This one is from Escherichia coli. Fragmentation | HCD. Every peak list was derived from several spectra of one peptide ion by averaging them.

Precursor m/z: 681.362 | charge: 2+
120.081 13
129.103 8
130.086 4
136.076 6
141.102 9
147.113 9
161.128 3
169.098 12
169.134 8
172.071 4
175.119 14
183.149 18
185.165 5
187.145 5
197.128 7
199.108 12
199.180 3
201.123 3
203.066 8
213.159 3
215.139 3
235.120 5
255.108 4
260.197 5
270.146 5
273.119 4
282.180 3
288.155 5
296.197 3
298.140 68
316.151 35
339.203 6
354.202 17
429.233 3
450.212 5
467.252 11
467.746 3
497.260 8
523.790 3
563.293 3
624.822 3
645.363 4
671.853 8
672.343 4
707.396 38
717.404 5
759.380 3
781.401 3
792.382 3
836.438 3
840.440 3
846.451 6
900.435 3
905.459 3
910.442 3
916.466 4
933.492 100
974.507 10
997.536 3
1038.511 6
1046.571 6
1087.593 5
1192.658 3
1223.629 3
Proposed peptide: DSIIPEPLGGAHR
Confidence: 0.99
Modifications: none; Bonds covered: 7 of 12; From protein: Acetyl-coenzyme A carboxylase carboxyl transferase subunit alpha (accA, P0ABD5); Protein positions: 265-277; Taxon: Escherichia coli; Stretches of unproven order: D1-S2, P7-L8, G9-H12
Fragment assignments:
175.119  y1
201.123  internal SI
203.066  b2
288.155  a3
298.140  b3-H2O
316.151  b3
354.202  y7^2
429.233  b4
467.252  y9^2
467.746  y9^2 M+1
497.260  y5
523.790  y10^2
707.396  y7
836.438  y8
916.466  y9-NH3
933.492  y9
1046.571  y10